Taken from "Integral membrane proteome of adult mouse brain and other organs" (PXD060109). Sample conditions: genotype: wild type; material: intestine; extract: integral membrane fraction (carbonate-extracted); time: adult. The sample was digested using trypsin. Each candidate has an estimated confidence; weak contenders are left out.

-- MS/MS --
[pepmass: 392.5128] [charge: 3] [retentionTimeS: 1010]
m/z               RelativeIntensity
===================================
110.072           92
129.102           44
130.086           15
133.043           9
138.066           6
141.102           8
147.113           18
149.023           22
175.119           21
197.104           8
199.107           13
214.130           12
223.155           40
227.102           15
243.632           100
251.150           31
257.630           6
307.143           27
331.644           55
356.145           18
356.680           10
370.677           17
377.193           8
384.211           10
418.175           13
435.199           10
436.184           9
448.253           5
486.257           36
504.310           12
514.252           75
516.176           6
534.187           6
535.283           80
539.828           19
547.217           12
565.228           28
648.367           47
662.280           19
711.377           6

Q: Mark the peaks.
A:
147.113,y1
307.143,y2
436.184,y3
565.228,y4
662.280,y5
331.644,y5++
214.130,b2
377.193,b3
514.252,b4
257.630,b4++
370.677,b6++
435.199,b7++
129.102,y1-H2O
130.086,y1-NH3
418.175,y3-H2O
547.217,y4-H2O
197.104,b2-NH3
486.257,a4
199.107,int PE-CO
227.102,int PE
356.145,int PEE
516.176,int PEEC(cam)
110.072,H immonium
133.043,C(cam) immonium

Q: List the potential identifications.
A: GRYHPEEC(cam)K
Certainty: high, 99%
Runners-up: -

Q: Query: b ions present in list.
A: b2, b3, b4, b6 and b7.